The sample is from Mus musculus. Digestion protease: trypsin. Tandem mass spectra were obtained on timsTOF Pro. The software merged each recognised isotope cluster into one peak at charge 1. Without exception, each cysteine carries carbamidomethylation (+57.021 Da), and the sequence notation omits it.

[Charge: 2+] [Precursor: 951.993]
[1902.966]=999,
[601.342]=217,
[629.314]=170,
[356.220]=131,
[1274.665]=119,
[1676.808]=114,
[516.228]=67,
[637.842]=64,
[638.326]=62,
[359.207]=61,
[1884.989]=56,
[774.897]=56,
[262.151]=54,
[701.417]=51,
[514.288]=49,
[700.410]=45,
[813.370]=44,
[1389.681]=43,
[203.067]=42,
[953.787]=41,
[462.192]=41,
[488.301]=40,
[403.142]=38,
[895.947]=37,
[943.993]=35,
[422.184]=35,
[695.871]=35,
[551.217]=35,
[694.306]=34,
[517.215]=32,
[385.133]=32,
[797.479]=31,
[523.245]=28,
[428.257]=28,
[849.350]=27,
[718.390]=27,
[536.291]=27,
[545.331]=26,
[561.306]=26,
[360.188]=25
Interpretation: ILEASDPGCFLVGGKPSR [fairly confident, 90%]
PTMs: only the fixed ones | Molecular formula: C83H135N23O26S | Calculated mass: 1901.9669 Da | Bond coverage: 8 of 17 | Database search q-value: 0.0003
What each peak is: 262.151 y2; 359.207 y3; 601.342 y6; 700.410 y7; 1274.665 y12; 637.842 y12^2; 1676.808 y16; 356.220 b3; 514.288 b5; 629.314 b6; 1902.966 prec